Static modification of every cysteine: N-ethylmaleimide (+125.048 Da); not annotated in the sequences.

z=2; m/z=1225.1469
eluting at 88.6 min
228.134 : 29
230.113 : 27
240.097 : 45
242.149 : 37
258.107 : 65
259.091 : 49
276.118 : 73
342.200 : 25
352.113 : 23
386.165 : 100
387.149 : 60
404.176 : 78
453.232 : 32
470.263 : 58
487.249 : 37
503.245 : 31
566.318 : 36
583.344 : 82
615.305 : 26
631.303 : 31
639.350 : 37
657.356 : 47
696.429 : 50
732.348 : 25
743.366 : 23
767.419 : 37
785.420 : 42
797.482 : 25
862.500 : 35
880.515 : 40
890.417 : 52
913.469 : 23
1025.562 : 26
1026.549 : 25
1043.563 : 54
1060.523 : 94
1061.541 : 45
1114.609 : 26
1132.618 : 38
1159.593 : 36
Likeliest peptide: QIVEILTTYASAVGIGTTQVQQE (99%)
Mods: none | Formula: C107H177N27O38 | Calculated mass: 2448.2748 Da | Precursor mass error: +1.8 ppm | Matched intensity: 73% | Bonds covered: 14 of 22 | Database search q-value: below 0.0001 | From protein: MICOS complex subunit MIC60 (Immt, A0A8I6A9C1) | Observed mass: 2448.279 Da
Explained peaks: 228.134 int. QV; 230.113 int. TQ; 242.149 b2; 258.107 y2-H2O; 259.091 y2-NH3; 276.118 y2; 342.200 int. IVE; 386.165 y3-H2O; 387.149 y3-NH3; 404.176 y3; 453.232 b4-NH3; 470.263 b4; 503.245 y4; 566.318 b5-NH3; 583.344 b5; 631.303 y5; 696.429 b6; 732.348 y6; 797.482 b7; 880.515 b8-H2O; 890.417 y8; 1043.563 b9-H2O; 1060.523 y10; 1114.609 b10-H2O; 1132.618 b10; 1159.593 y11

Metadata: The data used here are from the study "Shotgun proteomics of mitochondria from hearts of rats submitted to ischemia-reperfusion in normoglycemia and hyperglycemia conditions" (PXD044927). The sample was taken from Rattus norvegicus. Study of how hyperglycemia affects heart sensitivity to ischemia-reperfusion. Isolated rat hearts were perfused ex vivo with normoglycemic or hyperglycemic Krebs-Henseleit buffer and submitted to ischemia-reperfusion, and cardiac mitochondria were analysed by label-free shotgun proteomics. Recorded for this sample: material: cardiac mitochondria; treatment: ex vivo ischemia-reperfusion; medium: hyperglycemic Krebs-Henseleit buffer. Proteins were digested with trypsin. Instrument = Q Exactive HF.